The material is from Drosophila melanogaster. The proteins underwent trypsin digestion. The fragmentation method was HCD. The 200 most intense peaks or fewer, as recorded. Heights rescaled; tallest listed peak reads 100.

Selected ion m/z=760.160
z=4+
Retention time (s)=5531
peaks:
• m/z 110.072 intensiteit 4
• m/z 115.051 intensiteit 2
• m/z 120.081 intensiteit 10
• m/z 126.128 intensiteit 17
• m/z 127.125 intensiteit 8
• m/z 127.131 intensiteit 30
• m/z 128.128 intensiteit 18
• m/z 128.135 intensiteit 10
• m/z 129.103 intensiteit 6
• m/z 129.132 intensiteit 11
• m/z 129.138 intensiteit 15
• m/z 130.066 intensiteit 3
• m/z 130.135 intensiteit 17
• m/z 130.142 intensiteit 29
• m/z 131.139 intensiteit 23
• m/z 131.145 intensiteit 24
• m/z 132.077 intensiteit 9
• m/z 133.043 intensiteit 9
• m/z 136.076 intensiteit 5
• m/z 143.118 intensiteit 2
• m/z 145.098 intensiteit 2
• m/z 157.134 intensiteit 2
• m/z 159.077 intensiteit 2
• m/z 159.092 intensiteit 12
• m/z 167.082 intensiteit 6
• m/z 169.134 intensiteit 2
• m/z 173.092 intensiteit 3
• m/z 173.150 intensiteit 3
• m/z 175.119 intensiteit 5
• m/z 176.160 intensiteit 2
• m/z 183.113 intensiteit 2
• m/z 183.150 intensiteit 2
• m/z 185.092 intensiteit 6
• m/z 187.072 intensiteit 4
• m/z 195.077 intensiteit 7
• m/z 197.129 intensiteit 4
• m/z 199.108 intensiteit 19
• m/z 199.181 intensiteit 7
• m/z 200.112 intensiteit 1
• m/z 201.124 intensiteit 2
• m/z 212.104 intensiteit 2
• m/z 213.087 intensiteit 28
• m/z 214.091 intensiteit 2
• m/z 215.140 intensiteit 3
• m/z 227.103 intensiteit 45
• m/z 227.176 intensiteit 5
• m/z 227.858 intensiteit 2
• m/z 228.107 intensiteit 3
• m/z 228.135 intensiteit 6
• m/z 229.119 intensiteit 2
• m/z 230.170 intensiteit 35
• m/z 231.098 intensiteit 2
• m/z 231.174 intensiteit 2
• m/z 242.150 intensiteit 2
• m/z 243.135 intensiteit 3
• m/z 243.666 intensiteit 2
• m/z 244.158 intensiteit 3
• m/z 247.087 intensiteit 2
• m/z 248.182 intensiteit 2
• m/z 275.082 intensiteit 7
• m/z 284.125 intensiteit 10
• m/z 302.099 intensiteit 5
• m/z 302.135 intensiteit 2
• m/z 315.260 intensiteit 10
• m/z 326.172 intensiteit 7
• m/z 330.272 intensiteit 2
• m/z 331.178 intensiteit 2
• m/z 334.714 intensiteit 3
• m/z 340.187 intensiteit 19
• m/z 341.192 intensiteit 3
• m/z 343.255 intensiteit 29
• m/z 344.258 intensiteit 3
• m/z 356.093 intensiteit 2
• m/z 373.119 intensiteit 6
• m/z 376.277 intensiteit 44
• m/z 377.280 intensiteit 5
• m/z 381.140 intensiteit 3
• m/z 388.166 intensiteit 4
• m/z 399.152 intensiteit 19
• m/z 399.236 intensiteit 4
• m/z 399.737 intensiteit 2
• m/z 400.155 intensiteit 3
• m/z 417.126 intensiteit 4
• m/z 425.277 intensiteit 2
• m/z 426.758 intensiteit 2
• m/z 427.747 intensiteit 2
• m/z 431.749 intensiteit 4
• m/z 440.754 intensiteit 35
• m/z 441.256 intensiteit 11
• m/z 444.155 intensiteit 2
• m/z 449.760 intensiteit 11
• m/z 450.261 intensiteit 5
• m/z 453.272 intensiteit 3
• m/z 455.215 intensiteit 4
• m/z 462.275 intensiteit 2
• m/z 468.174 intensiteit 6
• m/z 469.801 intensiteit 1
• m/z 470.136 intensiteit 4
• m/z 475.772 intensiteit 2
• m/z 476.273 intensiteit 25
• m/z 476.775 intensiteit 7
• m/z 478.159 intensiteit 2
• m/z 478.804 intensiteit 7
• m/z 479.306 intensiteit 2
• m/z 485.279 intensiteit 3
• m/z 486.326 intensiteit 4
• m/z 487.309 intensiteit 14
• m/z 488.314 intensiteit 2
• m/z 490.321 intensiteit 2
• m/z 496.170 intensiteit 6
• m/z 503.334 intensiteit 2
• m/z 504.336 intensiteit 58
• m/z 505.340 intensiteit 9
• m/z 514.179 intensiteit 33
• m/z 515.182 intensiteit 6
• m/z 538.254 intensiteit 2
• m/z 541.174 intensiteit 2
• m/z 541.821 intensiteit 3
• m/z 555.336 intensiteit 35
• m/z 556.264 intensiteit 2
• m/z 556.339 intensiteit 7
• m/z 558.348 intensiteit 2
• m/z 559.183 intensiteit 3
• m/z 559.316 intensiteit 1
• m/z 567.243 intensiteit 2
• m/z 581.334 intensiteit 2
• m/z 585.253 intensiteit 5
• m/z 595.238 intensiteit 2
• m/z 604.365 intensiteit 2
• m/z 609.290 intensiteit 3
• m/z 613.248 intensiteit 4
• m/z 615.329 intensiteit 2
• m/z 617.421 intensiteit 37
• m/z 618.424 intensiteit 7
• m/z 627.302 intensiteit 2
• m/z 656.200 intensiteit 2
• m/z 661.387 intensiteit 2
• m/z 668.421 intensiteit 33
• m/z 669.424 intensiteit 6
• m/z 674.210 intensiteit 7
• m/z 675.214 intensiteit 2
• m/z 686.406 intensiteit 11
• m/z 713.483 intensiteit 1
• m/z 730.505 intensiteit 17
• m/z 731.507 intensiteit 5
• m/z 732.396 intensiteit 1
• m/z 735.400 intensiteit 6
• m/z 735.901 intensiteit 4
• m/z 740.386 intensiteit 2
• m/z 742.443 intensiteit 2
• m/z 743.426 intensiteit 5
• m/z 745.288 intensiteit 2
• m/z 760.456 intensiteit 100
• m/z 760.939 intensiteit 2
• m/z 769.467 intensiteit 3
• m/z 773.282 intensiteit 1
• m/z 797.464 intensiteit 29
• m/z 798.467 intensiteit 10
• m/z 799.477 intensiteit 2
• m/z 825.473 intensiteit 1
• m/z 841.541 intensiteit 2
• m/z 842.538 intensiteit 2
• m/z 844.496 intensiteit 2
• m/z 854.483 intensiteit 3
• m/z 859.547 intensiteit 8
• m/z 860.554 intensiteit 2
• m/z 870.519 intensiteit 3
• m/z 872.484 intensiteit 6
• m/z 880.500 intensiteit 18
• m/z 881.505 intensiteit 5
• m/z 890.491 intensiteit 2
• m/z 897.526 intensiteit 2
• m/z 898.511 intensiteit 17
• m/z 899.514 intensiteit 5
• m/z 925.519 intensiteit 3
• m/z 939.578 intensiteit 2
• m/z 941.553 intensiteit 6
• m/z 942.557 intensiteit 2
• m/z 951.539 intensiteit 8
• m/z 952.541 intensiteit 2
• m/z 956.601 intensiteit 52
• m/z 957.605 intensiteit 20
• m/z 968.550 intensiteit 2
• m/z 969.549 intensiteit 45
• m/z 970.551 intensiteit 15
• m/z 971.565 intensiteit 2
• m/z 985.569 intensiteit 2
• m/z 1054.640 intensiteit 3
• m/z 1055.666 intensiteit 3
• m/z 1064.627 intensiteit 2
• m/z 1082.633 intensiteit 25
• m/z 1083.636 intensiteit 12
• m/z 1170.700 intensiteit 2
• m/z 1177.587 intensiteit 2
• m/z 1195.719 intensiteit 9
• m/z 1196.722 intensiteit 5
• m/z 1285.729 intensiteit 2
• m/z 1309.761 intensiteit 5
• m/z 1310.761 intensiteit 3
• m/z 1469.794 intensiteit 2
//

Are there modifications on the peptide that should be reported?
Yes, modified as follows: a TMT 6/10/11-plex tag on the N-terminus, carbamidomethylation on C11 and a TMT 6/10/11-plex tag on K23.

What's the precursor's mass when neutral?
That works out to 3036.611 Da: (m/z − 1.00728) × 4.

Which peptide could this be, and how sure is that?
[TMT6plex]-IPDLETALLNC[Carbamidomethyl]PDADDVPELLQK[TMT6plex] (prob. 0.99)

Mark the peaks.
y2+ 504.336 | y6+ 956.601 | int. PE 227.103 | b7+ 969.549 | y1+ 376.277 | y3+ 617.421 | whole tag 230.170 | b3+ 555.336 | b4+ 668.421 | int. PDADD 514.179 | reporter 127.131 | b5+ 797.464 | b1+ 343.255 | reporter 130.142 | int. PD 213.087 | b8+ 1082.633 | reporter 131.145 | reporter 131.139 | y6+ 13C 957.605 | int. PEL 340.187 | int. PE-CO 199.108 | int. PDAD 399.152 | reporter 128.128 | b6-H2O+ 880.500 | y4+ 730.505 | b6+ 898.511 | reporter 130.135 | reporter 126.128 | reporter 129.138 | b7+ 13C 970.551 | y2-NH3+ 487.309 | b8+ 13C 1083.636 | reporter 129.132 | a1+ 315.260 | reporter 128.135 | b5+ 13C 798.467 | int. PDA 284.125 | y2+ 13C 505.340 | b9+ 1195.719 | Imm-C(cam) 133.043 | y5+ 859.547 | reporter 127.125 | b7-H2O+ 951.539 | int. NC[Carbamidomethyl] 275.082 | y6++ 478.804 | int. LL-CO 199.181 | y3+ 13C 618.424 | int. PDL 326.172 | b3+ 13C 556.339 | b4+ 13C 669.424 | a7+ 941.553 | int. LN 228.135 | int. PDADD 13C 515.182 | int. C[Carbamidomethyl]PD 373.119 | int. PD-CO 185.092 | y1+ 13C 377.280 | int. DAD 302.099 | b10+ 1309.761 | b6-H2O+ 13C 881.505 | b6+ 13C 899.514 | int. LL 227.176 | b9+ 13C 1196.722 | y4+ 13C 731.507 | int. VP 197.129 | int. DA 187.072 | int. PDADDV 613.248 | int. LNC[Carbamidomethyl] 388.166 | int. PDLE 455.215 | int. DADD 417.126 | y2-H2O+ 486.326 | int. PDAD 13C 400.155 | a8+ 1054.640 | b10+ 13C 1310.761 | int. PE 13C 228.107 | int. PELL 453.272 | int. LE 243.135 | y7+ 1055.666 | a5+ 769.467 | a6+ 870.519 | y2-NH3++ 244.158 | int. TA 173.092 | int. LE-CO 215.140 | int. PEL 13C 341.192 | b1+ 13C 344.258 | int. DA-CO 159.077 | y6-NH3+ 939.578 | b7-H2O+ 13C 952.541 | int. C[Carbamidomethyl]PDA 444.155 | int. LQ 242.150 | int. PDLETA 627.302 | a7+ 13C 942.557 | int. PDLET 556.264 | y2-NH3+ 13C 488.314 | y6++ 13C 479.306 | whole tag 13C 231.174 | int. VP-CO 169.134 | int. NC[Carbamidomethyl]-CO 247.087 | b11+ 1469.794 | int. PD 13C 214.091 | y5-H2O+ 841.541 | b5+ 13C2 799.477 | y8+ 1170.700 | int. TA-CO 145.098 | int. ET 231.098 | y5-H2O+ 13C 842.538 | b8-H2O+ 1064.627 | y5+ 13C 860.554 | int. PELLQ 581.334 | int. DL-CO 201.124 | int. DL 229.119 | y9+ 1285.729 | int. ETA 302.135 | y4-NH3+ 713.483 | y6-H2O++ 469.801 | int. PE-CO 13C 200.112

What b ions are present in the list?
b1, b3, b4, b5, b6, b7, b8, b9, b10 and b11.

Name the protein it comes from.
3-hydroxyisobutyryl-CoA hydrolase, mitochondrial (Hibch, Q86BP1), residues 227 to 249.

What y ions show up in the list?
y1, y2, y3, y4, y5, y6, y7, y8 and y9.